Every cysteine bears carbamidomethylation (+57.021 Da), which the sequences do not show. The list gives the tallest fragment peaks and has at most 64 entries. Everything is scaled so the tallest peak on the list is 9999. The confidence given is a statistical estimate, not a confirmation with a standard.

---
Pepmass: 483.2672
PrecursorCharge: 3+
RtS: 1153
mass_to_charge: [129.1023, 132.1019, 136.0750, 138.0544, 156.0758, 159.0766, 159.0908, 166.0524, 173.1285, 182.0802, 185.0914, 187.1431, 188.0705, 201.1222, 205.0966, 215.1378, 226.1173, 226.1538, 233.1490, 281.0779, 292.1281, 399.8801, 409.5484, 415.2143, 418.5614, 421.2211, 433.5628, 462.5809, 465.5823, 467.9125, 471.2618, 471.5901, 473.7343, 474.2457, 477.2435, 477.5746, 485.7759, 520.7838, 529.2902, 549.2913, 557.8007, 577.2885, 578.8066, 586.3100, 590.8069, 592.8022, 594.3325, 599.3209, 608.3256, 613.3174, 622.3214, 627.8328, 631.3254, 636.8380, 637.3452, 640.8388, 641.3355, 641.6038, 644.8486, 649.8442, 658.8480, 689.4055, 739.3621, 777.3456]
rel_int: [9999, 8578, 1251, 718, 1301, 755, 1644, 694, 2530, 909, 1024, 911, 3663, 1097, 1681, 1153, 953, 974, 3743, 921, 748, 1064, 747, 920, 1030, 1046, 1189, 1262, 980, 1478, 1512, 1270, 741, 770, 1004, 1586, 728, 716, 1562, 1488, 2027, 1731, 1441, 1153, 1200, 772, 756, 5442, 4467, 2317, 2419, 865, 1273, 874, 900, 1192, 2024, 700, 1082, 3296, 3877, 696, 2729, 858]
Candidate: KVTRKDGNASGTTL (0.90)
Chemical formula: C59H106N20O22
Precursor mass error: +0.5 ppm
Bond coverage: 6 of 13
Observed mass: 1446.780 Da
Interpreted peaks: {"132.1019": "y1+", "215.1378": "y2-H2O+", "233.1490": "y2+", "485.7759": "b9++", "529.2902": "b10++", "549.2913": "y6+", "557.8007": "b11++", "599.3209": "b12-H2O++", "608.3256": "b12++", "649.8442": "b13-H2O++", "658.8480": "b13++"}

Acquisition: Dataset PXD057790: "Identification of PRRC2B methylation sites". The sample comes from Homo sapiens. Experimental condition: strain: HEK 293T; extract: chymotrypsin digest. The protease used was chymotrypsin. The fragmentation method was HCD, and the measurements were made on Q Exactive.